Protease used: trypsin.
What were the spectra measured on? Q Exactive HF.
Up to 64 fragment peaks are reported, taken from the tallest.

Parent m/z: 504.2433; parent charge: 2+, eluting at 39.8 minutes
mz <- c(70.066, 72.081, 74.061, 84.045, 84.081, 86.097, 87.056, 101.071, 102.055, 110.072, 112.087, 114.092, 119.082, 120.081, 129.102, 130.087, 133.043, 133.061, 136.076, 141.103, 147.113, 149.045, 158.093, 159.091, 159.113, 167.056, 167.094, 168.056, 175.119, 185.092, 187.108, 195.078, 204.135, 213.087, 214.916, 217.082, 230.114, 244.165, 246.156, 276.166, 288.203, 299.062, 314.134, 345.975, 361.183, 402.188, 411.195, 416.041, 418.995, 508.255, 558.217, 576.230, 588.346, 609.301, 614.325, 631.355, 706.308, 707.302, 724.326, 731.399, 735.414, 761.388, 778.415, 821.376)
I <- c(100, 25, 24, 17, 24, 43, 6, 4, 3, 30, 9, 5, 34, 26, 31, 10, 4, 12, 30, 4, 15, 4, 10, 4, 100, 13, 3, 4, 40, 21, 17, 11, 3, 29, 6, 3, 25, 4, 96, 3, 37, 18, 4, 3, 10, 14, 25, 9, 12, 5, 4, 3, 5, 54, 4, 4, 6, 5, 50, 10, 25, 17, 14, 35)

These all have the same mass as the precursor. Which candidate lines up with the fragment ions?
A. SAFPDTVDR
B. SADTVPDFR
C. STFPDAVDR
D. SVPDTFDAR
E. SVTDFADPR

It is D, SVPDTFDAR. The b and y ions that match come to 1 for A, 1 for B, 1 for C, 9 for D and 4 for E.

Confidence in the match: 0.99
Peak labels: 175.119 (y1); 246.156 (y2); 361.183 (y3); 508.255 (y4); 609.301 (y5); 724.326 (y6); 821.376 (y7); 411.195 (y7 2+); 187.108 (b2); 158.093 (y1-NH3); 706.308 (y6-H2O); 707.302 (y6-NH3); 402.188 (y7-H2O 2+); 159.113 (a2); 185.092 (internal-PD-CO); 213.087 (internal-PD); 217.082 (internal-DT); 314.134 (internal-PDT); 576.230 (internal-PDTFD); 70.066 (P immonium); 72.081 (V immonium); 74.061 (T immonium); 112.087 (R-NH3 immonium); 120.081 (F immonium)